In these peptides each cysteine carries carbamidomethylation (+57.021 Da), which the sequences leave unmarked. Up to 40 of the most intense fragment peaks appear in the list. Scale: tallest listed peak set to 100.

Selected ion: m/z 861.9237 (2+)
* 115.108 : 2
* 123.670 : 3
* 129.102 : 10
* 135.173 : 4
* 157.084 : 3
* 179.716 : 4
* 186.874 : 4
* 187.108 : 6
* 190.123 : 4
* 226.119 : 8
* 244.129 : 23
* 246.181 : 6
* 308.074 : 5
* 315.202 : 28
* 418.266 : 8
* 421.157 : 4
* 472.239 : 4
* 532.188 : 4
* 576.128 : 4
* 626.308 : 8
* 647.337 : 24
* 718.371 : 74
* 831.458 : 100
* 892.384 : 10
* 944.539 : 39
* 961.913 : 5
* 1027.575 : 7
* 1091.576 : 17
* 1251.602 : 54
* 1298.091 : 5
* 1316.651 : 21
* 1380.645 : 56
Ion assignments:
| m/z | ion |
|---|---|
| 246.181 | y2+ |
| 418.266 | y4+ |
| 647.337 | y6+ |
| 718.371 | y7+ |
| 831.458 | y8+ |
| 944.539 | y9+ |
| 1091.576 | y10+ |
| 1251.602 | y11+ |
| 626.308 | y11++ |
| 1380.645 | y12+ |
| 187.108 | b2+ |
| 244.129 | b3+ |
| 472.239 | b5+ |
| 892.384 | b8+ |
| 129.102 | y1-H2O+ |
| 1027.575 | y10-CH4SO+ |
| 1316.651 | y12-CH4SO+ |
| 226.119 | b3-H2O+ |
| 308.074 | int CM(ox) |
| 421.157 | int CM(ox)I |
Likeliest peptide: VSGVECM(ox)IIANDATVK
How sure: almost certain
Mods: oxidation on M7
Theoretical neutral mass: 1721.8328 Da
Mass error: +0.0 ppm
Share of listed intensity explained: 87%
Backbone bonds with an ion: 11 of 15
Source protein: Methylcrotonoyl-CoA carboxylase beta chain, mitochondrial (MCCC2, Q9HCC0)
Protein's organism: Homo sapiens
Stretches of unproven order: V1-S2, N11-D12, A13-T14, V15-K16

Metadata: Sample organism: Homo sapiens. Affinity purification-mass spectrometry of Twin-Strep-tagged PD-1 expressed in Jurkat T cells to define the PD-1 interactome after contact with Raji B cells, with or without PD-L1 and the superantigen SEE. Cells were lysed before or 2 and 5 min after contact, with untagged PD-1 Jurkat cells as specificity controls, in three biological replicates. The runs here are peak lists from data-dependent runs used for spectral library building. Sample details: strain: Jurkat T cells with Raji B cells; material: cell lysate; extract: Strep-Tactin affinity purification of PD-1 complexes. Digestion was done with trypsin. For these measurements the instrument was Orbitrap Fusion Lumos. Charge deconvolution was applied to those fragments whose charge was readable.